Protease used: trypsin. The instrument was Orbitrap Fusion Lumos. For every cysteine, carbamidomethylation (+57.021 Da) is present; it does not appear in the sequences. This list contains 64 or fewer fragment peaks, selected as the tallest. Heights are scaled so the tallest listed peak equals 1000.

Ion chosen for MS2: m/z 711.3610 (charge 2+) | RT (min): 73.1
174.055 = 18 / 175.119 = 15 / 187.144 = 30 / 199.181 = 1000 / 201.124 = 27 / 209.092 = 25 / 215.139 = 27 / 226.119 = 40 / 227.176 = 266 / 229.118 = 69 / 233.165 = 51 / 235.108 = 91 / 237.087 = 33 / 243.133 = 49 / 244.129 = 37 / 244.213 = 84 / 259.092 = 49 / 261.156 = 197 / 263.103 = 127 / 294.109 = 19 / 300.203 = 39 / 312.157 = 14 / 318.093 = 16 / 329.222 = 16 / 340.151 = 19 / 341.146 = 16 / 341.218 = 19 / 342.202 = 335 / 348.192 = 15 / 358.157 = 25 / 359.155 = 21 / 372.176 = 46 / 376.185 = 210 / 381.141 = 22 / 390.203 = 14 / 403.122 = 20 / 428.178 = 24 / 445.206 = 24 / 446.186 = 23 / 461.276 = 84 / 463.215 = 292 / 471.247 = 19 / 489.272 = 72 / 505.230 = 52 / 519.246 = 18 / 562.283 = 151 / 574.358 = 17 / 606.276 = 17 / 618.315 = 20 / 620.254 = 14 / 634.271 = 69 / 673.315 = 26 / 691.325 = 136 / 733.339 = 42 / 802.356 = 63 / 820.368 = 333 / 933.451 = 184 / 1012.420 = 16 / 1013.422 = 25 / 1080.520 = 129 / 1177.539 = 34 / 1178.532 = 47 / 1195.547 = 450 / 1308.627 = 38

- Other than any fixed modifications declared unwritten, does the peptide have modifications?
  The answer is no.

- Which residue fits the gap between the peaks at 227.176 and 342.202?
  Spacing 115.026 -> aspartate (D), residue mass 115.027.

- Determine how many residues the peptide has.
  12 residues in total.

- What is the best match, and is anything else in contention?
  1. LIDFIEEVSDNK [99%]

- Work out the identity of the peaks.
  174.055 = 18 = none / 175.119 = 15 = none / 187.144 = 30 = none / 199.181 = 1000 = a2 / 201.124 = 27 = internal ID-CO / 209.092 = 25 = none / 215.139 = 27 = internal IE-CO / 226.119 = 40 = none / 227.176 = 266 = b2 / 229.118 = 69 = internal ID / 233.165 = 51 = none / 235.108 = 91 = internal DF-CO / 237.087 = 33 = none / 243.133 = 49 = internal IE / 244.129 = 37 = y2-NH3 / 244.213 = 84 = none / 259.092 = 49 = internal EE / 261.156 = 197 = y2 / 263.103 = 127 = internal DF / 294.109 = 19 = none / 300.203 = 39 = none / 312.157 = 14 = none / 318.093 = 16 = none / 329.222 = 16 = none / 340.151 = 19 = none / 341.146 = 16 = none / 341.218 = 19 = none / 342.202 = 335 = b3 / 348.192 = 15 = none / 358.157 = 25 = none / 359.155 = 21 = y3-NH3 / 372.176 = 46 = internal IEE / 376.185 = 210 = y3 / 381.141 = 22 = none / 390.203 = 14 = internal FIE / 403.122 = 20 = none / 428.178 = 24 = none / 445.206 = 24 = y4-H2O / 446.186 = 23 = y4-NH3 / 461.276 = 84 = a4 / 463.215 = 292 = y4 / 471.247 = 19 = internal IEEV / 489.272 = 72 = b4 / 505.230 = 52 = internal DFIE / 519.246 = 18 = internal FIEE / 562.283 = 151 = y5 / 574.358 = 17 = none / 606.276 = 17 = none / 618.315 = 20 = none / 620.254 = 14 = none / 634.271 = 69 = none / 673.315 = 26 = y6-H2O / 691.325 = 136 = y6 / 733.339 = 42 = none / 802.356 = 63 = y7-H2O / 820.368 = 333 = y7 / 933.451 = 184 = y8 / 1012.420 = 16 = none / 1013.422 = 25 = none / 1080.520 = 129 = y9 / 1177.539 = 34 = y10-H2O / 1178.532 = 47 = y10-H2O 13C / 1195.547 = 450 = y10 / 1308.627 = 38 = y11